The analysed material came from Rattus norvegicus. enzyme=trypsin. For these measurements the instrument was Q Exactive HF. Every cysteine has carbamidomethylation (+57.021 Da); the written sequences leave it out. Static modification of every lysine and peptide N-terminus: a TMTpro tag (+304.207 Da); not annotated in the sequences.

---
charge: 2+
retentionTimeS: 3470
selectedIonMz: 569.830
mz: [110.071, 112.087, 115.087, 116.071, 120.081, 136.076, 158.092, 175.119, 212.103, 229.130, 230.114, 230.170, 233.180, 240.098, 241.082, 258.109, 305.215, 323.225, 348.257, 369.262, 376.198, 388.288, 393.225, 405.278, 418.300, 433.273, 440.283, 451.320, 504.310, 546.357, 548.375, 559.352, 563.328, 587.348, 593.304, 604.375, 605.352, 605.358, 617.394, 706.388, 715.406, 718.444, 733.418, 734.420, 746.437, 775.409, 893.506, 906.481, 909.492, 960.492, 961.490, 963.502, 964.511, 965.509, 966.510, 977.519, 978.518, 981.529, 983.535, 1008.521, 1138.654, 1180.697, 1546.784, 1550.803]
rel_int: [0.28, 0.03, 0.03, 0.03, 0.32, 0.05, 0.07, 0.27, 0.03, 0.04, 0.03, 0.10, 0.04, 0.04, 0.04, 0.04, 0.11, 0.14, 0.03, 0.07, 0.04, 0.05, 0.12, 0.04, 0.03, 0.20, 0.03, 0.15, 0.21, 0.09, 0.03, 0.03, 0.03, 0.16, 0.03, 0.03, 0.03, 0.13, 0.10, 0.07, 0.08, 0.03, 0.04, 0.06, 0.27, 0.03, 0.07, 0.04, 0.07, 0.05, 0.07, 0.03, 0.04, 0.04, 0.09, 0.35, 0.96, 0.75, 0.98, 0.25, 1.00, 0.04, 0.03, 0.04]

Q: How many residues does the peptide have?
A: A total of 7 residues.

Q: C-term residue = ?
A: R, arginine.

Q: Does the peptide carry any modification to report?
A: No modification to report.

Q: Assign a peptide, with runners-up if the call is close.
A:
1. QLAEFAR | very strong, 99%

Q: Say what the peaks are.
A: precursor = 1138.65, immonium F = 120.08, b4 = 746.44, y1 = 175.12, b1 = 433.27, y3 = 393.23, whole tag = 305.22, b3 = 617.39, b2 = 546.36, y6 = 706.39, b5 = 893.51, y1-17 = 158.09, y2-17 = 229.13, a1 = 405.28, y3-17 = 376.20, immonium R-17 = 112.09, y5 = 593.30, a4 = 718.44

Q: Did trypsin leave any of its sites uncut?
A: None were missed.

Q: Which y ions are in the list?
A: y1, y3, y5 and y6.